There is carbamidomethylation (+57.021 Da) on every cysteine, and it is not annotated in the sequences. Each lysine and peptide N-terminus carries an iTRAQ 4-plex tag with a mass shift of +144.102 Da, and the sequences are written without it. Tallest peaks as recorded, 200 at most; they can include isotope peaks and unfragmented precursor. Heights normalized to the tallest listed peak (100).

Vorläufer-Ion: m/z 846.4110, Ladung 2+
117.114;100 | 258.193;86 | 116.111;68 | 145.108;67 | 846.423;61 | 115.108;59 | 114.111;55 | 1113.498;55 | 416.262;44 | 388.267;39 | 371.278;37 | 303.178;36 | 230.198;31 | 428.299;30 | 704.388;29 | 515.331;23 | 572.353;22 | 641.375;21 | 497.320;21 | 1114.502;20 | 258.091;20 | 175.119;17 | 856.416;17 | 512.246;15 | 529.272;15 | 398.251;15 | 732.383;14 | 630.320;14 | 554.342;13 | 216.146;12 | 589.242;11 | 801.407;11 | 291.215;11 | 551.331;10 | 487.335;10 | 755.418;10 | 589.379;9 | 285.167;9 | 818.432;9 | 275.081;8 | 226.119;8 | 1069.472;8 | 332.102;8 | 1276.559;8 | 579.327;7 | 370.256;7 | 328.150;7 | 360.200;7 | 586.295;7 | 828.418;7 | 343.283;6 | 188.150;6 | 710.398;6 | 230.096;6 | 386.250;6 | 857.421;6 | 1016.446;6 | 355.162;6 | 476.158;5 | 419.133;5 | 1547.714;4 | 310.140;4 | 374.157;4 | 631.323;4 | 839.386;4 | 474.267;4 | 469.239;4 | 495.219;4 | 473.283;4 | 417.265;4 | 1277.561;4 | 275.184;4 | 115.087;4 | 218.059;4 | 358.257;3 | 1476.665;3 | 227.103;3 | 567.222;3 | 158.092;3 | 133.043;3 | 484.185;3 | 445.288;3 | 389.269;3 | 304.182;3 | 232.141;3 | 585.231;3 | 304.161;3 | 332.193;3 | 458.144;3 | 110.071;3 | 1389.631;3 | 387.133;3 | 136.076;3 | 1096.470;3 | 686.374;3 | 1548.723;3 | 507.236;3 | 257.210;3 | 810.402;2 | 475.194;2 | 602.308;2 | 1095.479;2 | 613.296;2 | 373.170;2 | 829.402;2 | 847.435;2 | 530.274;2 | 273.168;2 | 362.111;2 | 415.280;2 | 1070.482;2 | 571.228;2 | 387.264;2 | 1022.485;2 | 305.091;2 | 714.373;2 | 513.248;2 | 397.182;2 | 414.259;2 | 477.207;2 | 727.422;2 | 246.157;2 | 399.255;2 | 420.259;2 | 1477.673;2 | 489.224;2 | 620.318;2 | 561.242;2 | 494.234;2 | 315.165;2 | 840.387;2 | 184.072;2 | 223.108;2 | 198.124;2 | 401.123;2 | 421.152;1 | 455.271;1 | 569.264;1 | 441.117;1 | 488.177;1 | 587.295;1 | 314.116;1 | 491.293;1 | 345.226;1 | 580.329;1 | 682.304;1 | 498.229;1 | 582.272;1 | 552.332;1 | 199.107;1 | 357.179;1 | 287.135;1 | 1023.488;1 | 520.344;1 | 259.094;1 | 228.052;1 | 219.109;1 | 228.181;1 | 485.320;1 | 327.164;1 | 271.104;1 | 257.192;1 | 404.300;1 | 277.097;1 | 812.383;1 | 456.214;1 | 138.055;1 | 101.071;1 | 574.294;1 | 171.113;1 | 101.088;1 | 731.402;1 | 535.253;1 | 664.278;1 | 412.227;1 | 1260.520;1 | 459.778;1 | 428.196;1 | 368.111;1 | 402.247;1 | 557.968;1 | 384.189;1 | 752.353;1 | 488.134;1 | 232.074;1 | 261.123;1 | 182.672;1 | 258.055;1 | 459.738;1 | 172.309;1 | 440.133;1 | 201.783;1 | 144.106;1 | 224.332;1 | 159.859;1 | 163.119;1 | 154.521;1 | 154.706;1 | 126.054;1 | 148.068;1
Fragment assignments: y1 175.119, y2 304.161, y4 529.272, y5 630.320, y7 856.416, y8 1016.446, y9 1113.498, y10 1276.559, y12 1476.665, b1 216.146, b2 303.178, b3 416.262, b4 579.327, y1-NH3 158.092, y2-NH3 287.135, y4-NH3 512.246, y5-NH3 613.296, y7-NH3 839.386, y9-H2O 1095.479, y9-NH3 1096.470, b2-H2O 285.167, b3-H2O 398.251, a1 188.150, a2 275.184, a3 388.267, a4 551.331, int PET-H2O 310.140, int TPQ 327.164, int PET 328.150, int PQE 355.162, int CPE 387.133, int YPC 421.152, int PCPE 484.185, int CPET 488.177, int PCPET 585.231, int PETPQE 682.304, imm. Q 101.071, imm. C(cam) 133.043, imm. Y 136.076, cleaved tag 145.108, tag reporter 114.111, tag reporter 115.108, tag reporter 116.111, tag reporter 117.114, b2 isotope 304.182, a3 isotope 389.269, b3-H2O isotope 399.255, b3 isotope 417.265, y4-NH3 isotope 513.248, y4 isotope 530.274, a4 isotope 552.332, b4 isotope 580.329, y5 isotope 631.323, y7-NH3 isotope 840.387, y7 isotope 857.421, y9 isotope 1114.502, y10 isotope 1277.561, y12 isotope 1477.673
Likeliest peptide: ASLYPCPETPQER (99%)
PTMs: only the fixed ones; Error: -1.9 ppm; Cleavages seen: 10 of 12; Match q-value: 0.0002; Measured neutral mass: 1690.807 Da; Order not shown by the fragments: P7-E8, P10-Q11

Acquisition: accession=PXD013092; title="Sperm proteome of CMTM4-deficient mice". Sample species: Mus musculus. Experimental condition: material: sperm; itraq mix: Cmtm4 knockout and wild type. The digesting enzyme was trypsin. The instrument in this experiment was Q Exactive.